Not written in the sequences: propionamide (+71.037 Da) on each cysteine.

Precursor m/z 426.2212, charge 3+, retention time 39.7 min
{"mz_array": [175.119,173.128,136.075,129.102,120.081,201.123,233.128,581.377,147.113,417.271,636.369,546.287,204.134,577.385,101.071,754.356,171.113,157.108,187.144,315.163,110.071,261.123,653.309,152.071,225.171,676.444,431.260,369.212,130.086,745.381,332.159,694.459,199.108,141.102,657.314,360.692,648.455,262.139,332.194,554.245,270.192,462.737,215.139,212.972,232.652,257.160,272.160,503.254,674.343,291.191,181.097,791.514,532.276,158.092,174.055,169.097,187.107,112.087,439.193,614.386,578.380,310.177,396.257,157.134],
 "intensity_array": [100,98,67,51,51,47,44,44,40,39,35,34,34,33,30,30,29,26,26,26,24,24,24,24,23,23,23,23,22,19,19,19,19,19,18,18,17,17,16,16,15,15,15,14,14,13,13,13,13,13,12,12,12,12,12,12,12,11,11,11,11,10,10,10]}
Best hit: SLAPYAQDVQGK (almost certain)
Theoretical neutral mass: 1275.6459 Da
Mass error: -3.2 ppm
Intensity explained: 40%
Neutral mass: 1275.642 Da
Residues whose order the peaks leave open: S1-L2
Assignments: 101.071 Imm-Q | 129.102 y1-18 | 130.086 y1-17 | 136.075 Imm-Y | 147.113 y1 | 173.128 a2 | 187.107 y2-17 | 201.123 b2 | 204.134 y2 | 272.160 b3 | 315.163 y3-17 | 332.159 internal-APY | 332.194 y3 | 369.212 b4 | 431.260 y4 | 503.254 y9(2+) | 532.276 b5 | 546.287 y5 | 657.314 y6-17 | 674.343 y6 | 745.381 y7

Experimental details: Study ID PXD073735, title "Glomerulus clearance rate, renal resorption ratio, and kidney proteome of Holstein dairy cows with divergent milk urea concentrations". Sample organism: Bos taurus. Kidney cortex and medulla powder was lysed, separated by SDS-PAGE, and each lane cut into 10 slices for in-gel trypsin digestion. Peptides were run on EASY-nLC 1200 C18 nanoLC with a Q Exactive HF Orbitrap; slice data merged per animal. Recorded for this sample: strain: German Holstein; material: kidney cortex and medulla; medium: total mixed ration, 15% crude protein. The proteins were cleaved with trypsin. Run on Q Exactive HF.